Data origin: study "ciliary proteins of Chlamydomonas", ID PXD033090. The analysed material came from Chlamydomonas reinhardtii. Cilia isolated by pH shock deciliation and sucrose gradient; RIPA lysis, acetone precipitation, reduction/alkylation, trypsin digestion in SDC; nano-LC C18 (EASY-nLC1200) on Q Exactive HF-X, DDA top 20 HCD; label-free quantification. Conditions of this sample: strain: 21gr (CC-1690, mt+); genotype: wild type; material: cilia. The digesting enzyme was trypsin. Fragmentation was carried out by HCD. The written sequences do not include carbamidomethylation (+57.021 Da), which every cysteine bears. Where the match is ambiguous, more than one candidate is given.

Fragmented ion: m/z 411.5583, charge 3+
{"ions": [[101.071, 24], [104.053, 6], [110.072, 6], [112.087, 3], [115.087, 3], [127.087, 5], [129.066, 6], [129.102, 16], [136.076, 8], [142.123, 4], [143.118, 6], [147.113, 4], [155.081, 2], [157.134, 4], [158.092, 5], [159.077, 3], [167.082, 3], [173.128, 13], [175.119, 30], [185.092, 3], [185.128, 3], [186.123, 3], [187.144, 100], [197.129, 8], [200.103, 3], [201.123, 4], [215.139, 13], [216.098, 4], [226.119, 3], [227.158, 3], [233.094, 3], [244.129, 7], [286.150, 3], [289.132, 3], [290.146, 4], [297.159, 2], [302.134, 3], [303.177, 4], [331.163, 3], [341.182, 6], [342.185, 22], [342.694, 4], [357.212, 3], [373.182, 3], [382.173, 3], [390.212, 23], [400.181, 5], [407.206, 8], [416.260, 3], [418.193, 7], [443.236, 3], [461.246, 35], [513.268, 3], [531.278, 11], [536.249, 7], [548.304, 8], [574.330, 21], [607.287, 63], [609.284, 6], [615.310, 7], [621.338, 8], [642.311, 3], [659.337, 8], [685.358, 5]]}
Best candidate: KDSSLQIASQR (confidence 99%)
PTMs: none
Chemical formula: C50H89N17O19
Monoisotopic mass: 1231.6521 Da
Cleavages seen: 9 of 10
Species: Chlamydomonas reinhardtii
Residues the ladder does not order: K1-D2
Identified fragments: imm Q (101.071); imm R-NH3 (112.087); y1-NH3+ (158.092); y1+ (175.119); b2-H2O+ (226.119); b2+ (244.129); y2-NH3+ (286.150); y2+ (303.177); b3+ (331.163); y6-H2O++ (342.694); y3-NH3+ (373.182); y3+ (390.212); b4-H2O+ (400.181); b4+ (418.193); y4-H2O+ (443.236); y4+ (461.246); b5-H2O+ (513.268); b5+ (531.278); y5+ (574.330); b6-NH3+ (642.311); b6+ (659.337); y6-NH3+ (685.358)